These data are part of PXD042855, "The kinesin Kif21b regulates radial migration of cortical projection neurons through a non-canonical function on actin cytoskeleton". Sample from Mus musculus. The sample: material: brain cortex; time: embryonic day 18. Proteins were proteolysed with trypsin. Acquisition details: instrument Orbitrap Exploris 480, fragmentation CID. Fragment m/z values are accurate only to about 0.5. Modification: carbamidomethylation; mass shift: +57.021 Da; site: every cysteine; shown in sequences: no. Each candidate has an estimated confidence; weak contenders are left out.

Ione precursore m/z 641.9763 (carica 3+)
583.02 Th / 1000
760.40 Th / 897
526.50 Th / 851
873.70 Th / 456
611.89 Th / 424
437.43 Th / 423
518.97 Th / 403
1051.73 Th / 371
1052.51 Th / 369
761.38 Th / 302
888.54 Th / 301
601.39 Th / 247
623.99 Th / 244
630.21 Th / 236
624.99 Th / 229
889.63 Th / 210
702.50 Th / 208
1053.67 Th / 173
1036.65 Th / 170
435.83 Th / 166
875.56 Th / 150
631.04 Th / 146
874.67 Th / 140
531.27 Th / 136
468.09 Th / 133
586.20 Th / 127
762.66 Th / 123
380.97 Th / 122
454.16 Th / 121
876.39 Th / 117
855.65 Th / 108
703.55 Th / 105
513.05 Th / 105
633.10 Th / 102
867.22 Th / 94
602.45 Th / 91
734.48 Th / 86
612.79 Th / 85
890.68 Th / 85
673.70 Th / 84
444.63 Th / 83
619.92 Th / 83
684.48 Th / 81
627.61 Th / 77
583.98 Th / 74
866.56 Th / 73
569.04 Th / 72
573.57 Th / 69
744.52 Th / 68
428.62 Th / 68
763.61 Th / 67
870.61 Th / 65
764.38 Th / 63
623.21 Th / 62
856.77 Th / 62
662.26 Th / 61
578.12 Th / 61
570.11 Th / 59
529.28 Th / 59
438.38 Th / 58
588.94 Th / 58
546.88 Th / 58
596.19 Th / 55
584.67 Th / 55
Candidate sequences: not identified
Observed mass: 1922.907 Da